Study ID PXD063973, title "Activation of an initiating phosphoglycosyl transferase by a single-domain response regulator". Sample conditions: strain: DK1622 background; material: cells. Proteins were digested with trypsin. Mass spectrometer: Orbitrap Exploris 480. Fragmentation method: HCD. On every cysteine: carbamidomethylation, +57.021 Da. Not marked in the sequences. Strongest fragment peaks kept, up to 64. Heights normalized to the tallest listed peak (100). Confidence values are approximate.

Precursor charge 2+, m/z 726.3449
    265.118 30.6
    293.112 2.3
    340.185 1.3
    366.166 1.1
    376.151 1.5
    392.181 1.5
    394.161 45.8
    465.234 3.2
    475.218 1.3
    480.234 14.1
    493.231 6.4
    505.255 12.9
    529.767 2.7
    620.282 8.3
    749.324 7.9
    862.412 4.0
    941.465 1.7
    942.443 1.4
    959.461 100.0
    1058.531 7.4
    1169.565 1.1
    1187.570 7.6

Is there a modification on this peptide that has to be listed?
Yes. The peptide carries the following: deamidation on N8.

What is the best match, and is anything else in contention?
TYEVPIEN(deam)GCIR - secure, 99%

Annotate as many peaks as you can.
m/z 265.118: b2
m/z 293.112: internal YE
m/z 340.185: internal PIE
m/z 366.166: a3
m/z 376.151: b3-18
m/z 392.181: internal YEV
m/z 394.161: b3
m/z 465.234: a4
m/z 475.218: b4-18
m/z 480.234: y8^2+
m/z 493.231: b4
m/z 505.255: y4
m/z 529.767: y9^2+
m/z 620.282: y5
m/z 749.324: y6
m/z 862.412: y7
m/z 942.443: y8-17
m/z 959.461: y8
m/z 1058.531: y9
m/z 1169.565: y10-18
m/z 1187.570: y10

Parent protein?
Citrate synthase (gltA, Q1D6L0), residues 16 to 27.

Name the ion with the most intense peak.
m/z 959.461 corresponds to y8, i.e. the last 8 residues (PIENGCIR), charge 1+.

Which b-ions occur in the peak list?
b2, b3 and b4.